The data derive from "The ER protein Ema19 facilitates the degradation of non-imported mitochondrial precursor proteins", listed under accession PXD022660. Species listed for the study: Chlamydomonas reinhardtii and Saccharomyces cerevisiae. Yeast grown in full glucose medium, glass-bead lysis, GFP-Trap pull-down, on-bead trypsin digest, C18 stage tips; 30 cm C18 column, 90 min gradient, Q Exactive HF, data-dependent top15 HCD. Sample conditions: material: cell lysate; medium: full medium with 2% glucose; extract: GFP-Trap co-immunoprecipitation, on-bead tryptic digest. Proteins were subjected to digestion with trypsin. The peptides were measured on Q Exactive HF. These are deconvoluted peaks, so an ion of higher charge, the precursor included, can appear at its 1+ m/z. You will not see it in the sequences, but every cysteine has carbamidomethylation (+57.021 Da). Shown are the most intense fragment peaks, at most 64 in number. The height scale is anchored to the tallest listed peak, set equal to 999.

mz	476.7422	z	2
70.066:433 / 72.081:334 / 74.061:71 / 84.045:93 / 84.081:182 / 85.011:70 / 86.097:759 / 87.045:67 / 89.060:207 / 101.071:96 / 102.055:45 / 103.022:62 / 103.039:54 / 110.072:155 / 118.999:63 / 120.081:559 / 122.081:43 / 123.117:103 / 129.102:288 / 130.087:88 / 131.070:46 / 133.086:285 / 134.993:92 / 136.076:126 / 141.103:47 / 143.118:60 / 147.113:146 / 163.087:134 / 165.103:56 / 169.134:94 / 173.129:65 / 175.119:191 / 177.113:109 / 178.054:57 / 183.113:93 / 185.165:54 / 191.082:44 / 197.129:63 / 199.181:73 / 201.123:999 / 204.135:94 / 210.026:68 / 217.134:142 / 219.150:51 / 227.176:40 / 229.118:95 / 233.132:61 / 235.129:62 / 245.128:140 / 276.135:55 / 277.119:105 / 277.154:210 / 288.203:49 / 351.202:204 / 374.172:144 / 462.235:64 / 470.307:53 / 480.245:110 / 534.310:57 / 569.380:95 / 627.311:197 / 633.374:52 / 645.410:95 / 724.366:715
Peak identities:
147.11  y1 +K
204.14  y2 +G
351.20  y3 +F
480.25  y4 +E
627.31  y5 +F
724.37  y6 +P
229.12  b2 +DL
129.10  y1-H2O
130.09  y1-NH3
462.24  y4-H2O
201.12  a2
217.13  internal-PF-CO
245.13  internal-PF
277.12  internal-FE
374.17  internal-PFE
70.07  imm P
84.05  imm E-H2O
84.08  imm K-NH3
86.10  imm L/I
102.06  imm E
120.08  imm F
Proposed peptide: DLPFEFGK
Estimated confidence: near certain
PTMs: none | Mass error: -0.4 ppm | Explained intensity: 59% | Protein match: tRNA(Thr) (cytosine(32)-N(3))-methyltransferase (ABP140, Q08641) | Position in protein: 336-343 | Order not fixed by the main ion series: D1-L2